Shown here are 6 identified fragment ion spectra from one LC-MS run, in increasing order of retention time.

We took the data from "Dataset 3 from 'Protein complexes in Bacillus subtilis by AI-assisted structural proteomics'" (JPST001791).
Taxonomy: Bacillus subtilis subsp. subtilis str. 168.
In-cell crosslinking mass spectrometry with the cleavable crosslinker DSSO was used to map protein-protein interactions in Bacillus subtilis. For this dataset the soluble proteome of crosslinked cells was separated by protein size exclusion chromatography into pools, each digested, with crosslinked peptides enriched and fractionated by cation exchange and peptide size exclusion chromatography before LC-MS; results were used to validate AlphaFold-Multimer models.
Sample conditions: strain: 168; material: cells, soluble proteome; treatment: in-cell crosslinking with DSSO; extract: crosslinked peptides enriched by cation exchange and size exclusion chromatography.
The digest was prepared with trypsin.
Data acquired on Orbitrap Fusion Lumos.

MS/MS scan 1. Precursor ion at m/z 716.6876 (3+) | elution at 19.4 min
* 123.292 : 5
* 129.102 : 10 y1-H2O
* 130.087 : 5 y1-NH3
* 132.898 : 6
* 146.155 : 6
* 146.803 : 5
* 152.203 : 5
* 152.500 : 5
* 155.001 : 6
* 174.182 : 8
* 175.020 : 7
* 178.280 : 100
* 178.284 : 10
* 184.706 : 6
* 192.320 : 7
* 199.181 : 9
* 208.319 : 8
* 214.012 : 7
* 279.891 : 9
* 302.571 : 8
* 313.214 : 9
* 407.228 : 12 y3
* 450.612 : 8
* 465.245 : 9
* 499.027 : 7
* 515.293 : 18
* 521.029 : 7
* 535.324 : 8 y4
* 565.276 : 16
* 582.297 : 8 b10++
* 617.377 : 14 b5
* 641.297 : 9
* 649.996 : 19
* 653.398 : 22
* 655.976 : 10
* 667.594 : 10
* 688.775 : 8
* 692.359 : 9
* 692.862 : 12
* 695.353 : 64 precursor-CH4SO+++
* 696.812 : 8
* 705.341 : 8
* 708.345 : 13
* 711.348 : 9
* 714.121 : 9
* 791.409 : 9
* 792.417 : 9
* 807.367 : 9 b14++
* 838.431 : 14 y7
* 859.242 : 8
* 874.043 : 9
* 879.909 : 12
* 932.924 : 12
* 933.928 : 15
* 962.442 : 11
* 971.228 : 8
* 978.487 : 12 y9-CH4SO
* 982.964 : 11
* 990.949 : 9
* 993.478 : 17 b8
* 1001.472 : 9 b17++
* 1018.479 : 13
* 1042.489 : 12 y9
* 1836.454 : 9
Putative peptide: RILYAM(+15.99)NDLGM(+15.99)TSDKPYK
Match confidence: 0.90
Bonds covered: 8 of 17 | Order not shown by the fragments: R1-A5, M6-D8, T12-D14, P16-Y17

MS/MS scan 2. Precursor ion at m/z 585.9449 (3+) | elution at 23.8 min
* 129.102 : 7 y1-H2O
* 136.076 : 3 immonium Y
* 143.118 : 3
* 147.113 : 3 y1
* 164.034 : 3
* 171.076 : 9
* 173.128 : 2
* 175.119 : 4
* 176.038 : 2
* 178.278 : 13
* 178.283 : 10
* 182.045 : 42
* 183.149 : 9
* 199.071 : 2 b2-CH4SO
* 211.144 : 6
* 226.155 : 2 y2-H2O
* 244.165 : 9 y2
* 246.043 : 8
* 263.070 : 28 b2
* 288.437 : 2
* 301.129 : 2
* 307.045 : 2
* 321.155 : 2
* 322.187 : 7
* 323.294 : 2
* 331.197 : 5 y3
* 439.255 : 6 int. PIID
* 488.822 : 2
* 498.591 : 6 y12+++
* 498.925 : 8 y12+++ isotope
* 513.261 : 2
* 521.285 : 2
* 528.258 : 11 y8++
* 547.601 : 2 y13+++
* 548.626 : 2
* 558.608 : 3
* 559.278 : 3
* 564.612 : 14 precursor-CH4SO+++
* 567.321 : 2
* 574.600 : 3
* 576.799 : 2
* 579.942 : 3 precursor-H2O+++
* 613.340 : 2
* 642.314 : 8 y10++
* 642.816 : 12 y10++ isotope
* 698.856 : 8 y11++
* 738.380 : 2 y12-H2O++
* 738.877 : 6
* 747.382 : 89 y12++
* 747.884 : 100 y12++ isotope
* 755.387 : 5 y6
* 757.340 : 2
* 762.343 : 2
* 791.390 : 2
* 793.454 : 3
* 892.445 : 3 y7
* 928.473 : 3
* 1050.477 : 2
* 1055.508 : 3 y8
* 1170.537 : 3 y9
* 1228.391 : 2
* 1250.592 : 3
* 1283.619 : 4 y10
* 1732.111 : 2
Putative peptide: DM[+15.9949]PIIDYHC[+71.0371]HLSPK
Match confidence: 0.90

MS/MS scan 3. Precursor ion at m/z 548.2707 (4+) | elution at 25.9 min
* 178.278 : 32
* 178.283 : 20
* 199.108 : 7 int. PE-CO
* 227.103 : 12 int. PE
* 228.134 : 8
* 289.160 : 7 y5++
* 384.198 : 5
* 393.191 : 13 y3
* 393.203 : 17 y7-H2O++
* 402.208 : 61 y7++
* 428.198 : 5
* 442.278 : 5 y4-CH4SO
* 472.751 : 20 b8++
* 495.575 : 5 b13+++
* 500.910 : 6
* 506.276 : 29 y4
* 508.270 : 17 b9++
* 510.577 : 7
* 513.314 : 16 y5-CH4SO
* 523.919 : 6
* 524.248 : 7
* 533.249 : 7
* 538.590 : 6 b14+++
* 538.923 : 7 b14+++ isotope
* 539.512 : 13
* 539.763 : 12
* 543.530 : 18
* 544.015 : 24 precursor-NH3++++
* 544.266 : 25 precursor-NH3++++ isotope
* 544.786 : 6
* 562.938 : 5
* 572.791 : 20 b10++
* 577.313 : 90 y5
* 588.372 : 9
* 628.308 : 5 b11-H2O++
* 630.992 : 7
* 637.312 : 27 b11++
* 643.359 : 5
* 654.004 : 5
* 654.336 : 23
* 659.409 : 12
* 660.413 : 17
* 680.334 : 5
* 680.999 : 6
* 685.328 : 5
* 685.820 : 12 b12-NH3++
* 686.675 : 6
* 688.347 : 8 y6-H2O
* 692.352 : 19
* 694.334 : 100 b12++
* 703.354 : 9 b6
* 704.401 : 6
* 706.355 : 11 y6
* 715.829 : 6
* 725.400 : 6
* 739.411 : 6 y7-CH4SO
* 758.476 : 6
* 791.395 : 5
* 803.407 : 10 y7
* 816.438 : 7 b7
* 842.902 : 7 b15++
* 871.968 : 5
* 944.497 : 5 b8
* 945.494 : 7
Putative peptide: IDHSHLLQAEENPEALM(+15.99)AR
Match confidence: 0.99
Bonds covered: 11 of 18 | Order not shown by the fragments: I1-L6, M17-R19

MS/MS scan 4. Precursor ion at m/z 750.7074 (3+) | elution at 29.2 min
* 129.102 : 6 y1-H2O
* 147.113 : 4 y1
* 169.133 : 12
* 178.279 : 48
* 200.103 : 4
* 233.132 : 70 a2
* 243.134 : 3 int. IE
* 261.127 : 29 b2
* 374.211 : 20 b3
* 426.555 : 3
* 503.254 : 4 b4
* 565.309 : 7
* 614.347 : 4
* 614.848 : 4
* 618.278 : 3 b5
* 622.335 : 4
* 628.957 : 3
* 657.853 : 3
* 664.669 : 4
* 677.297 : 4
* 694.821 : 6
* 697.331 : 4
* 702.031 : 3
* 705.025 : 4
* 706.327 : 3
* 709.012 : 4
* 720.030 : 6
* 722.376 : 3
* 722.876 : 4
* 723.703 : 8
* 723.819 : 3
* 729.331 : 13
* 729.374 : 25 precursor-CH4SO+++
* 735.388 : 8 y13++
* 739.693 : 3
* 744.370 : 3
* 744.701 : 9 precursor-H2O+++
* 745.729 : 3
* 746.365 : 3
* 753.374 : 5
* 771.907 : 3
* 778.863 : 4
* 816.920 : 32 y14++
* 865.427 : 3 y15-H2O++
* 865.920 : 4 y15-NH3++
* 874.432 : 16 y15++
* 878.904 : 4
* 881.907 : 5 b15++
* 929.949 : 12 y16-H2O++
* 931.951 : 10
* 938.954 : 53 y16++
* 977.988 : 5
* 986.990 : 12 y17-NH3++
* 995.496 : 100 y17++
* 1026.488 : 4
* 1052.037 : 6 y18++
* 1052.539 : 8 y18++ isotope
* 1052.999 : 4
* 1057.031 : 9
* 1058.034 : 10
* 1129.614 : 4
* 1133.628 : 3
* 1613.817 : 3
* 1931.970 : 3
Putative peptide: M(+15.99)IIEDYGGEVPRDRDELVK
Match confidence: 0.90
Bonds covered: 8 of 18 | Order not shown by the fragments: G7-D15, E16-V18

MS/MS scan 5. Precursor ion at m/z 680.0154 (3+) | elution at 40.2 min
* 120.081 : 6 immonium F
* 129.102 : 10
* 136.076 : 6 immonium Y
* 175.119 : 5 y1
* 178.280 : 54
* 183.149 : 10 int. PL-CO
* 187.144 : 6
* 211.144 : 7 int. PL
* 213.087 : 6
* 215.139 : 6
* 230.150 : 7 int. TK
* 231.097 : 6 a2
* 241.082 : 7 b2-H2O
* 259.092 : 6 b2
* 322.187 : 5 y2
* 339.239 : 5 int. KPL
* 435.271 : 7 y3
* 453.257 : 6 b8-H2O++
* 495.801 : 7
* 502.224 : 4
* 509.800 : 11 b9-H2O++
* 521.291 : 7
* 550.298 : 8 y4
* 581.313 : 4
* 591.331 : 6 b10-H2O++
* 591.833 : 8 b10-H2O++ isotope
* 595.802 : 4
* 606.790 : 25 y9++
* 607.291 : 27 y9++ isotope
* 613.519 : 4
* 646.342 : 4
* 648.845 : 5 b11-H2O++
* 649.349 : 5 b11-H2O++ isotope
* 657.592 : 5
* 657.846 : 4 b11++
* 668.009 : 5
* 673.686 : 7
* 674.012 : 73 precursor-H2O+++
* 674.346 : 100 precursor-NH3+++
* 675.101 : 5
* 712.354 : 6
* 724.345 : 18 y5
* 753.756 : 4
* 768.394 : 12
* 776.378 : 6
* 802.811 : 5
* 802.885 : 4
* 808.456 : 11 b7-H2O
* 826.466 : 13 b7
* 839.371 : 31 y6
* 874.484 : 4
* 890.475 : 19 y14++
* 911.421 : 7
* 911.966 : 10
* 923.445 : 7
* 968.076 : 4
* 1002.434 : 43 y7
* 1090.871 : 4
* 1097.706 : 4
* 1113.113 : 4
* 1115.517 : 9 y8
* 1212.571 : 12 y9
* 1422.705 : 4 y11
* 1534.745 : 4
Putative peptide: EETKKPLPLYDC[+71.0371]DLFR
Match confidence: 0.90

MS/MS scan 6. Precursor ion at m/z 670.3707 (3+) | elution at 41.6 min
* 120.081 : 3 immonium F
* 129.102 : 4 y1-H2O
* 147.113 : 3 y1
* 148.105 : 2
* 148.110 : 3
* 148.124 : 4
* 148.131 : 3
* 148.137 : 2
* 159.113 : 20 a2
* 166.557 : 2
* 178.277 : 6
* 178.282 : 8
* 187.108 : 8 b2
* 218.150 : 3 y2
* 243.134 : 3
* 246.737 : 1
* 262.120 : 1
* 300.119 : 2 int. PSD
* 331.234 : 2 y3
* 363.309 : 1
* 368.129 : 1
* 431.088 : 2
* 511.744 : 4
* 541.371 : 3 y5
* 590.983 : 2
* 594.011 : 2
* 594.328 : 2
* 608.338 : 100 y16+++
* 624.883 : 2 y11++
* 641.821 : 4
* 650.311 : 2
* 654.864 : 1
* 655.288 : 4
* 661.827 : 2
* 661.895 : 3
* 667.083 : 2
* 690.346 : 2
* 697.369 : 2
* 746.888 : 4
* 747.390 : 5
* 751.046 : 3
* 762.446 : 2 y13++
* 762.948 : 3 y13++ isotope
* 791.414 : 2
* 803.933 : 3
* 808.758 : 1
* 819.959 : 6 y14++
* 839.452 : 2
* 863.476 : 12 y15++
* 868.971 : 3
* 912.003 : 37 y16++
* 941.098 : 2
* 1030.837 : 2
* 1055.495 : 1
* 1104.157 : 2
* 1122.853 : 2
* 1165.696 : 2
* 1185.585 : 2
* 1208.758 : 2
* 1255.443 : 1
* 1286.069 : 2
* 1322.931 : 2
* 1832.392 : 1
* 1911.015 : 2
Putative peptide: SVPSDFQRPGHIFPLIAK
Match confidence: 0.99
Bonds covered: 9 of 17 | Order not shown by the fragments: S1-V2, F6-Q7, R8-F13, P14-L15